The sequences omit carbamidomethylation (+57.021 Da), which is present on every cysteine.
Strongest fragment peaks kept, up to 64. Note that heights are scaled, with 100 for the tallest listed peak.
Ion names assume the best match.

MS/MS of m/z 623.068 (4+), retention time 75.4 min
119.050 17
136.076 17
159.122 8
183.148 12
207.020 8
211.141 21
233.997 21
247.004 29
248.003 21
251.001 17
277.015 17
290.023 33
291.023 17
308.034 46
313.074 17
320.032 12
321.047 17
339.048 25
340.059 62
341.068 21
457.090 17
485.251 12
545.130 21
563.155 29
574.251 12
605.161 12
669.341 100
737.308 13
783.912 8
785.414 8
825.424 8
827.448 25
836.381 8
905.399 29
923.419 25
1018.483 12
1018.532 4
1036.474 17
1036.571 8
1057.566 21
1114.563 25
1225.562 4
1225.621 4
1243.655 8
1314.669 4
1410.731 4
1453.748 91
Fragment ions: 669.341 y5, 1057.566 y8, 1114.563 y9, 1453.748 y12, 485.251 y12+++, 783.912 y13++, 827.448 y14++, 574.251 b5, 737.308 b6, 836.381 b7, 923.419 b8, 1225.621 y10-H2O, 905.399 b8-H2O, 1018.483 b9-H2O, 136.076 immonium Y
ID: KDQSDYVSIPIEGPYKPPHYR
Match probability: 90%
Mods: none | Chemical formula: C114H169N29O34 | Calculated monoisotopic mass: 2488.2387 Da | Matched intensity: 42% | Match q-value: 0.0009 | Observed mass: 2488.243 Da

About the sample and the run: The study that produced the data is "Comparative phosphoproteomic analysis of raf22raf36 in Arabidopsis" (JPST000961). Biological source: Arabidopsis thaliana. The enzyme used for digestion was trypsin. Run on TripleTOF 5600.